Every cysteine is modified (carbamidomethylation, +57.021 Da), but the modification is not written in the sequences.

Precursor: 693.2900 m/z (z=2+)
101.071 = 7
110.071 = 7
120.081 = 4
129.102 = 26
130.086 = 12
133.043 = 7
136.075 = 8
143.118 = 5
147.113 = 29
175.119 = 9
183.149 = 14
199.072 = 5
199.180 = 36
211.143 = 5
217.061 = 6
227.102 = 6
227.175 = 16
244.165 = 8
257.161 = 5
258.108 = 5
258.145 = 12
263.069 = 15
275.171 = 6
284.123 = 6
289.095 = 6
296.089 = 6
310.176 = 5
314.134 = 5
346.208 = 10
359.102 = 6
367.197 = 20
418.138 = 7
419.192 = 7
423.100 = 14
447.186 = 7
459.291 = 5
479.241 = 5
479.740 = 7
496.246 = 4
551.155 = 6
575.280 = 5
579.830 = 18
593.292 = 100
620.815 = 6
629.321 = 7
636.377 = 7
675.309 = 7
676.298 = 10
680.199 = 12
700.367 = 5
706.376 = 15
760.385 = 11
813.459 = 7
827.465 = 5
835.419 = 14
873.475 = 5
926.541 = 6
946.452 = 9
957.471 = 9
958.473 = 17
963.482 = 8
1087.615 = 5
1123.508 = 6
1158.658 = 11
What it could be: {"M(+15.99)DCQEIPEGYK": 0.99}
Elemental formula: C57H88N14O22S2 | Backbone bonds with an ion: 8 of 10 | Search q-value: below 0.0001 | Source protein: Filamin-B (Flnb, Q80X90) | Location: 2429-2439
Marked peaks: 101.071 [imm Q], 129.102 [y1-H2O], 130.086 [y1-NH3], 133.043 [imm C(cam)], 136.075 [imm Y], 147.113 [y1], 183.149 [int(IP-CO)], 199.072 [b2-CH4SO], 211.143 [int(IP)], 227.102 [int(PE)], 258.108 [int(QE)], 263.069 [b2], 284.123 [int(PEG)], 289.095 [int(CQ)], 310.176 [y2], 359.102 [b3-CH4SO], 367.197 [y3], 418.138 [int(CQE)], 423.100 [b3], 447.186 [int(PEGY)], 551.155 [b4], 575.280 [y5-H2O], 593.292 [y5], 680.199 [b5], 706.376 [y6], 835.419 [y7], 946.452 [y8-NH3], 963.482 [y8], 1123.508 [y9]

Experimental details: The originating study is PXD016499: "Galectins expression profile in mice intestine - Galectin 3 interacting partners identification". The specimen is from Mus musculus. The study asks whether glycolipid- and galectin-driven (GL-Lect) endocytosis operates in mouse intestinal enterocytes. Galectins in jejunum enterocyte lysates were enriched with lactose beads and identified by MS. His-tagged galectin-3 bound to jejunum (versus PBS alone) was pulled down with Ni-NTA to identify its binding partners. Proteolytic enzyme: trypsin. The spectra were recorded with HCD fragmentation.